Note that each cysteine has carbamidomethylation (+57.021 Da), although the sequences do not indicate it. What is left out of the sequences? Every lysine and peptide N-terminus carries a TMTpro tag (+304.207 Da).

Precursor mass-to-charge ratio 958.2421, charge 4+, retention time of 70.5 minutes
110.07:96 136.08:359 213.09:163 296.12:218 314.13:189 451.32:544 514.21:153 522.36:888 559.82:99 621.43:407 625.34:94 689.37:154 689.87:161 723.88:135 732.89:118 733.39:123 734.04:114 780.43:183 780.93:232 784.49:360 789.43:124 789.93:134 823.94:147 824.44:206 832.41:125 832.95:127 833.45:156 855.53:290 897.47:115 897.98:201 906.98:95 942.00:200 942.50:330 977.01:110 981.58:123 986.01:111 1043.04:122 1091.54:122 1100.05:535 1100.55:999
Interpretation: QIIANHHMQ[Deamidated]SISFASGGDPDTAEYVAYVAK
Conf.: fairly high
Close rivals: none
Modified residues: deamidation on Q9; Precursor mass error: +3.0 ppm; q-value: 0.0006; Protein: SHC-transforming protein 1 (SHC1, P29353); Location: 250-279; Taxon: Homo sapiens; Measured neutral mass: 3828.939 Da; Stretches of unproven order: Q1-H6, P19-V25
Matched peaks: {"110.07": "immonium H", "136.08": "immonium Y", "213.09": "int. DP", "296.12": "int. PDT-H2O", "314.13": "int. PDT", "451.32": "y1", "522.36": "y2", "559.82": "b7²⁺", "621.43": "y3", "625.34": "b8²⁺", "689.87": "b9²⁺", "733.39": "b10²⁺", "734.04": "b18³⁺", "780.93": "b11-H2O²⁺", "784.49": "y4", "789.93": "b11²⁺", "824.44": "b12-H2O²⁺", "833.45": "b12²⁺", "855.53": "y5", "897.98": "b13-H2O²⁺", "906.98": "b13²⁺", "942.50": "b14²⁺", "977.01": "b15-H2O²⁺", "981.58": "b6", "986.01": "b15²⁺", "1043.04": "b17²⁺", "1091.54": "b18-H2O²⁺", "1100.55": "b18²⁺"}

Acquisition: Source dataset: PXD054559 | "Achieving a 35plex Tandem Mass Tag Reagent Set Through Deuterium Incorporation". Sample species: Homo sapiens. Recorded for this sample: material: cells. Digest: trypsin. Fragmentation = HCD.